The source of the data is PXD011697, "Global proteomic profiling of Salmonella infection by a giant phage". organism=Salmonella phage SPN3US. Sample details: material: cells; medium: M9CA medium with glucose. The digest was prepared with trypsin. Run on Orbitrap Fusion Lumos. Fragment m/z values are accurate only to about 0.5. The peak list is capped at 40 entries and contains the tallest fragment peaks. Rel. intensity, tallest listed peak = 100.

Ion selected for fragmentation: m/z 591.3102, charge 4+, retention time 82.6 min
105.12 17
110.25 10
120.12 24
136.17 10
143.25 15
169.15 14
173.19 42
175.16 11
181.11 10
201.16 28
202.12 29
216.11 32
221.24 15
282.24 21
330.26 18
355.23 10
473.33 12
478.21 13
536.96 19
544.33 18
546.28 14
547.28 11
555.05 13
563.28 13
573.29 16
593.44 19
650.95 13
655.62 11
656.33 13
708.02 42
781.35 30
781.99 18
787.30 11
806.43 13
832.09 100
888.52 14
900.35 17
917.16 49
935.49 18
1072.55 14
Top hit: SQSNLGITFNDLHEYVAGLKR (almost certain, 99%)
Modified residues: none | Chemical formula: C104H164N30O33 | Calculated monoisotopic mass: 2361.2077 Da | Bonds covered: 14 of 20 | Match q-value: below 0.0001 | Precursor neutral mass: 2361.212 Da
Fragment ions: y1 175.16 | y4 473.33 | y5 544.33 | y7 806.43 | y8 935.49 | y9 1072.55 | y9++ 536.96 | y10++ 593.44 | y11++ 650.95 | y12++ 708.02 | y13++ 781.35 | y14++ 832.09 | y14+++ 555.05 | y15++ 888.52 | y16++ 917.16 | b2 216.11 | imm. H 110.25 | imm. F 120.12 | imm. Y 136.17